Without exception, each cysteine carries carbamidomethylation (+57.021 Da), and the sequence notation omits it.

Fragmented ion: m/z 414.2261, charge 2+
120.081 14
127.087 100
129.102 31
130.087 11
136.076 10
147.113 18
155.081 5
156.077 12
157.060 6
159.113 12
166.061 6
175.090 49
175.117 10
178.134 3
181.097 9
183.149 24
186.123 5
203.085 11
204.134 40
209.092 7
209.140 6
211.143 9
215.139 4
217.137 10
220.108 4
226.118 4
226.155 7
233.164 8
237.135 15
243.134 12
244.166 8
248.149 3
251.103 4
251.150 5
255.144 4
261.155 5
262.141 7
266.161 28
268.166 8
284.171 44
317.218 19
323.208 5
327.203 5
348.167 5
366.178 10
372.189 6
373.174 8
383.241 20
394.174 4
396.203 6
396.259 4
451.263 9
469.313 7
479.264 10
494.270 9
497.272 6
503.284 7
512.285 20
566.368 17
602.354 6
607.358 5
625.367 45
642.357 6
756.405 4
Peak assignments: 147.113 = y1, 284.171 = y2, 383.241 = y3, 512.285 = y4, 625.367 = y5, 756.405 = y6, 203.085 = b2, 129.102 = y1-H2O, 130.087 = y1-NH3, 266.161 = y2-H2O, 494.270 = y4-H2O, 607.358 = y5-H2O, 175.090 = a2, 348.167 = int. EVH-H2O, 366.178 = int. EVH, 479.264 = int. LEVH
Proposed peptide: AMLEVHK [almost certain]
Elemental formula: C36H62N10O10S
Calculated monoisotopic mass: 826.4371 Da
Precursor error: +0.6 ppm
Share of listed intensity explained: 39%
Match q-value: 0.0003
Protein: Kinesin-like protein KIF11 (KIF11, P52732)
Position in protein: 558-564
Taxon: Homo sapiens
Observed mass: 826.438 Da

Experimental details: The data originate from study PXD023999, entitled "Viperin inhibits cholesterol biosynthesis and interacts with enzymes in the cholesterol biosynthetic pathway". In terms of species, the sample is from Homo sapiens. Sample conditions: strain: HEK293T; material: cells; genotype: 3x-FLAG-viperin overexpression; treatment: anti-FLAG pull-down; extract: anti-FLAG immunoprecipitation. Peptides were generated by digestion with trypsin. MS2 spectra: HCD, acquired on Orbitrap Fusion.